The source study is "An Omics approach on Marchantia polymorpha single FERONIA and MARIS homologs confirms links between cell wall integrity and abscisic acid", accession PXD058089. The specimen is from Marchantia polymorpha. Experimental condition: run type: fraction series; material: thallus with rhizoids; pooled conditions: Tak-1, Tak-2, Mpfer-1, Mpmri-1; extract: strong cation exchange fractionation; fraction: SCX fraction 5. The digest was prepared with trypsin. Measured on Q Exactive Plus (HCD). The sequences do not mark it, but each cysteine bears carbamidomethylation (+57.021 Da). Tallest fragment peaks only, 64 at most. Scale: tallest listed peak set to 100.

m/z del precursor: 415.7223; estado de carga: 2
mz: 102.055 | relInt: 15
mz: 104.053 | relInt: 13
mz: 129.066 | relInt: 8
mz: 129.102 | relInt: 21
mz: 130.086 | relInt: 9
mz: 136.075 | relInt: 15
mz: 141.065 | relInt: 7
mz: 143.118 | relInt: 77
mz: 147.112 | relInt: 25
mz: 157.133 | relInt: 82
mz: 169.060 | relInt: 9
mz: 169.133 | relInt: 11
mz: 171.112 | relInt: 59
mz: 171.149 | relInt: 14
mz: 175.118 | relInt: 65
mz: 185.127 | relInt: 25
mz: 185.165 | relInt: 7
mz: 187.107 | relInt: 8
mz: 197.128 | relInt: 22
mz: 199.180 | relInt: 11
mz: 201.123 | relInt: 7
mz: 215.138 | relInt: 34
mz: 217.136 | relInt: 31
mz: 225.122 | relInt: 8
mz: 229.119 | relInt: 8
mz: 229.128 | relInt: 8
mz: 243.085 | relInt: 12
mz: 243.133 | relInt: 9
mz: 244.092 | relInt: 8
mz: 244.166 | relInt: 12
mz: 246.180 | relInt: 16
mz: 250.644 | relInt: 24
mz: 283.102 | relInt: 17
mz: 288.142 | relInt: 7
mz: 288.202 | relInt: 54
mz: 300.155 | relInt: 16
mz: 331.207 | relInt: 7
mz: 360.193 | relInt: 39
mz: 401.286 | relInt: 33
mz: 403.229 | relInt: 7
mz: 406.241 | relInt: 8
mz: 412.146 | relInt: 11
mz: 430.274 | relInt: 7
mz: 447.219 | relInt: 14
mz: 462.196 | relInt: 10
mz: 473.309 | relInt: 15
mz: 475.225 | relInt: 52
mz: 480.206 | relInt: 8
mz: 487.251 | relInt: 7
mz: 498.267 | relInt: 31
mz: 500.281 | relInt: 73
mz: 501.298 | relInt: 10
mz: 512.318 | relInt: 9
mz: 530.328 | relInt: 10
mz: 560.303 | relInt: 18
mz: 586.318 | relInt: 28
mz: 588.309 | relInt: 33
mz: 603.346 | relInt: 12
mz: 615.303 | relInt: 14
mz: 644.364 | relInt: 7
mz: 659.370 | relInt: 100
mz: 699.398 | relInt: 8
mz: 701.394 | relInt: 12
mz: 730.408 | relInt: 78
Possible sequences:
1. EGNEIIR | 0.99
PTMs: none | Elemental formula: C34H59N11O13 | Bond coverage: 5 of 6 | Protein match: Ribulose bisphosphate carboxylase large chain (rbcL, P06292) | Protein's organism: Marchantia polymorpha | Residues whose order the peaks leave open: G2-N3
Identified fragments:
a1	102.055
b2-H2O	169.060
y1	175.118
b3-H2O	283.102
y2	288.202
y3	401.286
b4-H2O	412.146
y4-H2O	512.318
y4	530.328
y6	701.394